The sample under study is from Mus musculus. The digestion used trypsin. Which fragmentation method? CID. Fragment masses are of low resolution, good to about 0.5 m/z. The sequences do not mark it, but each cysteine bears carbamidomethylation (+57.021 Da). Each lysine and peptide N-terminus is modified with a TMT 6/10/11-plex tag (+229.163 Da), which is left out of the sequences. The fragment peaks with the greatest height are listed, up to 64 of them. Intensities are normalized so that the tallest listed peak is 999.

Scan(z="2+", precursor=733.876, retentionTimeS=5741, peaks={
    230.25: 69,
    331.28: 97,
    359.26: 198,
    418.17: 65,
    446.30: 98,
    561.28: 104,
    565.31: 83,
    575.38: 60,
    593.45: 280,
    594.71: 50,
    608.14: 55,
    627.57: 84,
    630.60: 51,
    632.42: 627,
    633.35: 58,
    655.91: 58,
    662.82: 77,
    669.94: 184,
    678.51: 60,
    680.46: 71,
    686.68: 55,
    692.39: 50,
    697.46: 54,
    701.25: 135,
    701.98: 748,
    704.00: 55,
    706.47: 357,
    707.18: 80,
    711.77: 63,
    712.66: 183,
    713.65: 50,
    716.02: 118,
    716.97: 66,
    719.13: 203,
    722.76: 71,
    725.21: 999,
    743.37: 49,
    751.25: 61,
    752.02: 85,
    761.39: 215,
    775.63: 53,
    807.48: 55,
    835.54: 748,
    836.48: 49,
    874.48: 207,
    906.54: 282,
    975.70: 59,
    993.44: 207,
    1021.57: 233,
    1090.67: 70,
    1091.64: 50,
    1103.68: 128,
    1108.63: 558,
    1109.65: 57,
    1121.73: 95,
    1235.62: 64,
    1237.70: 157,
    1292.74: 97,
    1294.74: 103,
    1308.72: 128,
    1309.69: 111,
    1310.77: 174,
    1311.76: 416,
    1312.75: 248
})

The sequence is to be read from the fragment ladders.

For precursor m/z 733.876 and charge 2+: neutral mass 1465.737 Da.

The y-ion series, read from the C-terminus, with a start of 19.018 (water plus a proton):
y(n) 561.28: +542.26 = residues left unassigned
y(n) 632.42: +71.14 = A
y(n) 761.39: +128.97 = E
y(n) 874.48: +113.09 = L/I
y(n) 1021.57: +147.09 = F
y(n) 1108.63: +87.06 = S
The whole peptide (MH+) lies 358.11 above the last y ion, matching E with the terminal +229.16

Here is the b series, read from the N-terminus and starting from a proton (1.007):
b1 359.26: +358.25 = E with the terminal +229.16
b2 446.30: +87.04 = S
b3 593.45: +147.15 = F
b4 706.47: +113.02 = L/I
b5 835.54: +129.07 = E
b6 906.54: +71.00 = A
b7 993.44: +86.90 = S
b8 1121.73: +128.29 = Q
b9 1235.62: +113.89 = N
b10 1292.74: +57.12 = G
From the last b ion to the whole peptide (MH+ - H2O): 155.99 = R

With a calculated mass of 1465.736 Da, ESFLEASQNGR is the matched peptide. The ladders do not distinguish L from I.

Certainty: confident
What each peak is:
m/z 331.28: a1
m/z 359.26: b1
m/z 446.30: b2
m/z 561.28: y5
m/z 565.31: a3
m/z 575.38: b3-H2O
m/z 593.45: b3
m/z 632.42: y6
m/z 633.35: y6+i
m/z 678.51: a4
m/z 706.47: b4
m/z 725.21: precursor-H2O(2+)
m/z 743.37: y7-H2O
m/z 761.39: y7
m/z 807.48: a5
m/z 835.54: b5
m/z 836.48: b5+i
m/z 874.48: y8
m/z 906.54: b6
m/z 975.70: b7-H2O
m/z 993.44: b7
m/z 1021.57: y9
m/z 1090.67: y10-H2O
m/z 1103.68: b8-H2O
m/z 1108.63: y10
m/z 1109.65: y10+i
m/z 1121.73: b8
m/z 1235.62: b9
m/z 1292.74: b10